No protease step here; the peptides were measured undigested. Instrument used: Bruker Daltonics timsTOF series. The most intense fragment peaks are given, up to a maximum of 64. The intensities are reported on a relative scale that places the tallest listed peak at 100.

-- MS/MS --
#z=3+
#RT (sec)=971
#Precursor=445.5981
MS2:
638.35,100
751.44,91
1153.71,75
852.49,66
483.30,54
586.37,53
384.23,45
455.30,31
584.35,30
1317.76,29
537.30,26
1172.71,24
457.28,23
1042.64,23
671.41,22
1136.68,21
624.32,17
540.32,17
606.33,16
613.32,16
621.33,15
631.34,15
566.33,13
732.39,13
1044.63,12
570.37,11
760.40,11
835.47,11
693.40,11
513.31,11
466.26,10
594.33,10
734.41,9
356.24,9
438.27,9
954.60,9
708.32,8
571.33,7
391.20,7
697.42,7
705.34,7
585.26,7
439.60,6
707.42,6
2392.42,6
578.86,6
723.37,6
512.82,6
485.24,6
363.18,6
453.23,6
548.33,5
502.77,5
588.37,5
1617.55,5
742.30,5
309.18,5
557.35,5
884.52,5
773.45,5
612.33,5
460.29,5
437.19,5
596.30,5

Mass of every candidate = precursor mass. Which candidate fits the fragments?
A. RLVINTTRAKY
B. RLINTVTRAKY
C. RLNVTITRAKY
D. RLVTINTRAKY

The answer is C.

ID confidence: almost certain
Peak identities:
- a3+, 356.24
- b3+, 384.23
- prec-H2O+++, 439.60
- a4+, 455.30
- int. TRAK, 457.28
- b4+, 483.30
- b9++, 513.31
- y4+, 537.30
- b5-H2O+, 566.33
- b5+, 584.35
- y5-NH3+, 621.33
- y5+, 638.35
- b6+, 697.42
- y6-NH3+, 734.41
- y6+, 751.44
- y7-NH3+, 835.47
- y7+, 852.49
- b8+, 954.60
- b10-NH3+, 1136.68
- b10+, 1153.71